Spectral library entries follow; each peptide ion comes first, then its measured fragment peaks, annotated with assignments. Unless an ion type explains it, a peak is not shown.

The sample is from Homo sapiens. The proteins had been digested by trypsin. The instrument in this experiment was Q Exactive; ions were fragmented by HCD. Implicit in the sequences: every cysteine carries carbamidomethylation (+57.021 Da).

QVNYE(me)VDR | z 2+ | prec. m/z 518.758
136.077 (rel. int. 227) (immonium Y)
175.120 (rel. int. 336) (y1)
200.140 (rel. int. 327) (a2)
210.126 (rel. int. 132) (b2-H2O)
211.111 (rel. int. 82) (b2-NH3)
228.136 (rel. int. 85) (b2)
290.149 (rel. int. 95) (y2)
324.172 (rel. int. 81) (b3-H2O)
325.155 (rel. int. 217) (b3-NH3)
389.215 (rel. int. 243) (y3)
509.753 (rel. int. 403) (precursor-H2O++)
532.276 (rel. int. 517) (y4)
695.340 (rel. int. 369) (y5)
792.359 (rel. int. 128) (y6-NH3)
809.383 (rel. int. 999) (y6)
908.455 (rel. int. 89) (y7)
Probability: 90%

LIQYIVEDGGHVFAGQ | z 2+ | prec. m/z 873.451
110.073 (rel. int. 271) (immonium H)
120.082 (rel. int. 172) (immonium F)
130.051 (rel. int. 179) (y1-NH3)
136.077 (rel. int. 238) (immonium Y)
147.078 (rel. int. 253) (y1)
187.072 (rel. int. 212) (y2-NH3)
199.182 (rel. int. 812) (a2)
204.100 (rel. int. 319) (y2)
227.177 (rel. int. 558) (b2)
275.138 (rel. int. 135) (y3)
355.237 (rel. int. 999) (b3)
405.215 (rel. int. 385) (internal-IQY)
490.309 (rel. int. 169) (a4)
518.302 (rel. int. 476) (b4)
772.376 (rel. int. 193) (y8)
887.407 (rel. int. 189) (y9)
1016.459 (rel. int. 165) (y10)
1115.528 (rel. int. 267) (y11)
1228.609 (rel. int. 145) (y12)
Probability: 99%